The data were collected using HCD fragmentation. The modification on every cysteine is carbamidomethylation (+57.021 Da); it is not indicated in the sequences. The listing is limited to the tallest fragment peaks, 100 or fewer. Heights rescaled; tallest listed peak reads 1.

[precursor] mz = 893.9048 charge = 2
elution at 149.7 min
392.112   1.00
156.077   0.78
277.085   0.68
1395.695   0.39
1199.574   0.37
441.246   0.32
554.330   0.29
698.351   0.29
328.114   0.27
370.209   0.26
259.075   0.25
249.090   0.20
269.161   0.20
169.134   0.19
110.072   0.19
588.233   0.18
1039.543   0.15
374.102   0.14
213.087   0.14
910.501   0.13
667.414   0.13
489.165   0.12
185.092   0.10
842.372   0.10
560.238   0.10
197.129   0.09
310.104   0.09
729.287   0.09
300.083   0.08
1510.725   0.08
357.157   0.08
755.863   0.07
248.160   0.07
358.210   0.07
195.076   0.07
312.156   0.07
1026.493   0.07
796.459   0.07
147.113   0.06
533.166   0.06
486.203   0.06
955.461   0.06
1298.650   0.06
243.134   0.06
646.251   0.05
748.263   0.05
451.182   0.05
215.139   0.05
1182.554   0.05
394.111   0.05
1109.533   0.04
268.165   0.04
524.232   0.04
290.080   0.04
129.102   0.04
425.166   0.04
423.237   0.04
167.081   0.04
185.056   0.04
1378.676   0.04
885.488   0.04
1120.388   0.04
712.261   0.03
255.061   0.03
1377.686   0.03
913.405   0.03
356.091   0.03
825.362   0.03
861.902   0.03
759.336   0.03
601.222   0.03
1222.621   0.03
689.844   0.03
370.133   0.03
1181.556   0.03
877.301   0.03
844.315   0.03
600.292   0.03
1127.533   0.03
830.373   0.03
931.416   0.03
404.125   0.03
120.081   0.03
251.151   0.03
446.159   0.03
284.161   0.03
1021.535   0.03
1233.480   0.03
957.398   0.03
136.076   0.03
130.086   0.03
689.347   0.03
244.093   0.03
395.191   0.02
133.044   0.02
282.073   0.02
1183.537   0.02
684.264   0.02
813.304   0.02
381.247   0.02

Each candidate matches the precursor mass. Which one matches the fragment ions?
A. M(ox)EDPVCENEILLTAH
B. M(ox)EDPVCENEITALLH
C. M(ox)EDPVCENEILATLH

(C)
Counting the matched b and y ions gives 22 for A, 22 for B and 24 for C.

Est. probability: 99%
Assigned peaks: 156.077 = y1, 269.161 = y2, 370.209 = y3, 441.246 = y4, 554.330 = y5, 667.414 = y6, 796.459 = y7, 910.501 = y8, 1039.543 = y9, 1199.574 = y10, 600.292 = y10(2+), 1298.650 = y11, 1395.695 = y12, 698.351 = y12(2+), 1510.725 = y13, 755.863 = y13(2+), 277.085 = b2, 392.112 = b3, 489.165 = b4, 588.233 = b5, 748.263 = b6, 877.301 = b7, 1120.388 = b9, 1233.480 = b10, 251.151 = y2-H2O, 423.237 = y4-H2O, 1021.535 = y9-H2O, 1181.556 = y10-H2O, 1182.554 = y10-NH3, 1377.686 = y12-H2O, 1378.676 = y12-NH3, 689.347 = y12-H2O(2+), 689.844 = y12-NH3(2+), 213.087 = b2-CH4SO, 259.075 = b2-H2O, 328.114 = b3-CH4SO, 374.102 = b3-H2O, 425.166 = b4-CH4SO, 524.232 = b5-CH4SO, 684.264 = b6-CH4SO, 813.304 = b7-CH4SO, 249.090 = a2, 560.238 = a5, 861.902 = precursor-CH4SO(2+), 169.134 = internal PV-CO, 197.129 = internal PV, 215.139 = internal TL, 243.134 = internal EI, 244.093 = internal EN, 290.080 = internal CE, 312.156 = internal DPV, 357.157 = internal PVC, 404.125 = internal CEN, 486.203 = internal PVCE, 533.166 = internal CENE, 729.287 = internal PVCENE, 110.072 = H immonium, 133.044 = C(cam) immonium